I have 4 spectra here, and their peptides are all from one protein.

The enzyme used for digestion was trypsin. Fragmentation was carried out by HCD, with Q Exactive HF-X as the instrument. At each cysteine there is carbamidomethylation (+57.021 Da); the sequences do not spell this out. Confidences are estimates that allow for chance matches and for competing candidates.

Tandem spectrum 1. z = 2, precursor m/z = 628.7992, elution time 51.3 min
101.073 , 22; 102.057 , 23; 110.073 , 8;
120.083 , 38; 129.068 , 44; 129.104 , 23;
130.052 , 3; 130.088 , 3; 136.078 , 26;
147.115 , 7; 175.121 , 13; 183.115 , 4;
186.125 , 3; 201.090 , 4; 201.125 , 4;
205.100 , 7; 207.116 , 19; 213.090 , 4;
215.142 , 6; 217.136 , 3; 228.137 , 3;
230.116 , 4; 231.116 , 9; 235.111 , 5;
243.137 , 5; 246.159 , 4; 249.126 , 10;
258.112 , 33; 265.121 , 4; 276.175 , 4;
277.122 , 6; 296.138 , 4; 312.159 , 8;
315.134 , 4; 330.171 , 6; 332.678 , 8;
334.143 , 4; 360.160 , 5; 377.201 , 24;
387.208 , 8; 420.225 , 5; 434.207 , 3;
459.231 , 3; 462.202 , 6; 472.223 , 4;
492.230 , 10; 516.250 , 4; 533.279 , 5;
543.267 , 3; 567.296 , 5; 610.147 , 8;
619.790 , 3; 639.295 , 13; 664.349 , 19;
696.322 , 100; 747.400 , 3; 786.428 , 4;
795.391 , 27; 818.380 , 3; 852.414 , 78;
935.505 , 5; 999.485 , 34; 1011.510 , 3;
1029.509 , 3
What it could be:
1) GAEFGVGFDMAR (0.99)
Assigned peaks:
a2 101.073
imm. E 102.057
imm. F 120.083
b2 129.068
y1 175.121
internal-AE 201.090
internal-FG 205.100
a3 230.116
y2 246.159
internal-EF-28 249.126
b3 258.112
internal-EF 277.122
internal-EFG 334.143
y3 377.201
a5 434.207
b5 462.202
y4 492.230
b6-18 543.267
p-18(2+) 619.790
y5 639.295
y6 696.322
y7 795.391
y8 852.414
y9 999.485

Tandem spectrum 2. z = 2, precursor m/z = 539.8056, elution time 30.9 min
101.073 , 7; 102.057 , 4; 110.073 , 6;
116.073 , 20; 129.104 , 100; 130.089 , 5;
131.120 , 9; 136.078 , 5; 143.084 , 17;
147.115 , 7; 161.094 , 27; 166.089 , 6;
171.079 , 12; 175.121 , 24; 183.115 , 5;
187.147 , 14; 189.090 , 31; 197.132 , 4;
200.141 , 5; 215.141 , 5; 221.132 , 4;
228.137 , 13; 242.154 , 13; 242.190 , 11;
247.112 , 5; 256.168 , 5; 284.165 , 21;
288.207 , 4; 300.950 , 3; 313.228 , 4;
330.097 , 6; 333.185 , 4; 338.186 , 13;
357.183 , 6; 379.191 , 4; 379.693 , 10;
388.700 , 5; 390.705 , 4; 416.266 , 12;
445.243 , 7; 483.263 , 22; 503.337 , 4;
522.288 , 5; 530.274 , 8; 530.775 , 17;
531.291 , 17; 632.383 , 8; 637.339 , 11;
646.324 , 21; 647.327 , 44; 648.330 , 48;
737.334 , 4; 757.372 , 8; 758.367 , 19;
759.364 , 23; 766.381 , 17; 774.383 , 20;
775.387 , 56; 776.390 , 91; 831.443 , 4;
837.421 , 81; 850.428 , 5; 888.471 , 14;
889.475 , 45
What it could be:
1) LKAEVAEYR (0.99)
Assigned peaks:
imm. E 102.057
imm. Y 136.078
y1 175.121
b2 242.190
b3 313.228
y2 338.186
y8(2+) 483.263
p-17(2+) 531.291
y5 637.339
y6 766.381
y7 837.421

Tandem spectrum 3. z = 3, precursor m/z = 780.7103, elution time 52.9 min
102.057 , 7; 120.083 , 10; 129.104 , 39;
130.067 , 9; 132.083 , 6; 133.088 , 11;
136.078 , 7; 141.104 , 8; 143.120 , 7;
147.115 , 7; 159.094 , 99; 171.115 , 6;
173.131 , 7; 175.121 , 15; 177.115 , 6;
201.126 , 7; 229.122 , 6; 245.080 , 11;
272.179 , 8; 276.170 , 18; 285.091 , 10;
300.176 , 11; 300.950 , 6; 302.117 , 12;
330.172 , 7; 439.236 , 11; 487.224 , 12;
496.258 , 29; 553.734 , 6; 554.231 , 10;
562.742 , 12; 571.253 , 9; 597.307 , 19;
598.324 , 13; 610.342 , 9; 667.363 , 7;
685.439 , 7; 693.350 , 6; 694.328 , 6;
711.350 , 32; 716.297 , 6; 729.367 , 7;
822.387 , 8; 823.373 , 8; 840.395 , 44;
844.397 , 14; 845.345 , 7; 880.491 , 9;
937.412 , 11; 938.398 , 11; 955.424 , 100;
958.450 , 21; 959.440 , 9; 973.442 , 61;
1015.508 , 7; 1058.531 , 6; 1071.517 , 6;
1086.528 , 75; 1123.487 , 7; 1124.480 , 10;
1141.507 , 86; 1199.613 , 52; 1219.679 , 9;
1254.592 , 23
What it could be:
1) KPGSEVMDEILWDENTGYTR (0.99)
Assigned peaks:
imm. E 102.057
b3-18(2+) 133.088
imm. Y 136.078
imm. W 159.094
y1 175.121
internal-EV-28 201.126
internal-EV 229.122
internal-DE 245.080
internal-LW-28 272.179
y2 276.170
internal-LW 300.176
internal-WD 302.117
y3 439.236
b9(2+) 487.224
y4 496.258
y9-17(2+) 562.742
y9(2+) 571.253
y5 597.307
b6 598.324
b12(2+) 693.350
y6-17 694.328
y6 711.350
b7 729.367
y7-18 822.387
y7-17 823.373
y7 840.395
b8 844.397
y8-18 937.412
y8-17 938.398
y8 955.424
b9 973.442
a10 1058.531
b10 1086.528
y9-18 1123.487
y9-17 1124.480
y9 1141.507
b11 1199.613
y10 1254.592

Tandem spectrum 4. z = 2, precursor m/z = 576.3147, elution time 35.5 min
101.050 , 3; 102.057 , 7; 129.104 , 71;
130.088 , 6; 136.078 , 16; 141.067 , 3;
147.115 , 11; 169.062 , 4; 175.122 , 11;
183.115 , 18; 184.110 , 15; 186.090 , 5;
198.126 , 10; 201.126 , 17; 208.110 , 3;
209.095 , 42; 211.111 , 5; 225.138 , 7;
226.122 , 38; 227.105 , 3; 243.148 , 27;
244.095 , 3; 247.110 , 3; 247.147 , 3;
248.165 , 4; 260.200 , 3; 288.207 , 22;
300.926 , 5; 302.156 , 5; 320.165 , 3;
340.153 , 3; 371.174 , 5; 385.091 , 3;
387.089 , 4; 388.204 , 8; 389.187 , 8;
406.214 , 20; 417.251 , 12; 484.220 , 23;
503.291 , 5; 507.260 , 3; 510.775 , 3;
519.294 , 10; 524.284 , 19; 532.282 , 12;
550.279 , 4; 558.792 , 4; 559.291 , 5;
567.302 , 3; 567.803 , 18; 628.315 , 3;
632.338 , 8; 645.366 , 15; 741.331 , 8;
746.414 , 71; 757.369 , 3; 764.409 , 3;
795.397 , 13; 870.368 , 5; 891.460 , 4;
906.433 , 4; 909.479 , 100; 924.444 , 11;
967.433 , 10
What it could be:
1) NKYTIDEIR (0.99)
Assigned peaks:
imm. E 102.057
imm. Y 136.078
y1 175.122
b2-18 225.138
b2-17 226.122
b2 243.148
y2 288.207
b3-18 388.204
b3-17 389.187
b3 406.214
y3 417.251
b4 507.260
y8-17(2+) 510.775
y8(2+) 519.294
y4 532.282
p-17(2+) 567.803
y5 645.366
y6 746.414
y7 909.479
Probable co-eluting peptide: EVEYENEIK, charge 2, m/z 576.78; its peaks: y1 147.115, y2 260.200, y4 503.291, y5 632.338, y6 795.397, y7 924.444

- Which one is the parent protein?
  Chorismate synthase (aroC, A0AAW9K5P3, Carnobacterium maltaromaticum).

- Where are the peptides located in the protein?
  NKYTIDEIR (173-181), GAEFGVGFDMAR (255-266), KPGSEVMDEILWDENTGYTR (267-286), LKAEVAEYR (374-382).

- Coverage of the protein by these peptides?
  The coverage comes to 50 of 388 residues, or 13%.